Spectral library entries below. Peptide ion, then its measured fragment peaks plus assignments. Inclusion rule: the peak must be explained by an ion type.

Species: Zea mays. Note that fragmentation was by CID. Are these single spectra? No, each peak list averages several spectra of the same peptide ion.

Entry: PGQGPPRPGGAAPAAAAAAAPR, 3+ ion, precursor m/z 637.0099
340.15, 162 "b4"
414.24, 273 "y4"
433.74, 427 "y10^2+"
485.27, 527 "y5"
522.26, 479 "b12^2+"
556.31, 771 "y6"
570.79, 193 "b13^2+"
606.31, 346 "b14^2+"
627.35, 880 "y7"
641.83, 391 "b15^2+"
677.34, 244 "b16^2+"
698.38, 778 "y8"
712.86, 196 "b17^2+"
736.90, 200 "y17^2+"
769.42, 590 "y9"
785.42, 609 "y18^2+"
813.93, 999 "y19^2+"
866.47, 811 "y10"
877.96, 293 "y20^2+"
906.47, 837 "y21^2+"
972.49, 185 "b11"
1015.53, 254 "a12"
1043.52, 650 "b12"
Confidence: secure, 99%

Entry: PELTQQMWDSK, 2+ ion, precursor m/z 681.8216
227.10, 421 "b2"
234.14, 235 "y2"
340.18, 396 "b3"
349.17, 462 "y3"
423.22, 192 "b4-18"
441.23, 261 "b4"
535.24, 678 "y4"
569.28, 340 "b5"
666.29, 692 "y5"
667.28, 259 "y5 isotope"
672.81, 675 "parent-18^2+"
673.30, 801 "parent-17^2+"
697.34, 488 "b6"
777.32, 195 "y6-17"
794.34, 610 "y6"
828.38, 297 "b7"
905.38, 290 "y7-17"
922.40, 687 "y7"
1014.46, 166 "b8"
1023.45, 935 "y8"
1129.49, 286 "b9"
1136.52, 999 "y9"
1265.57, 283 "y10"
Confidence: secure, 99%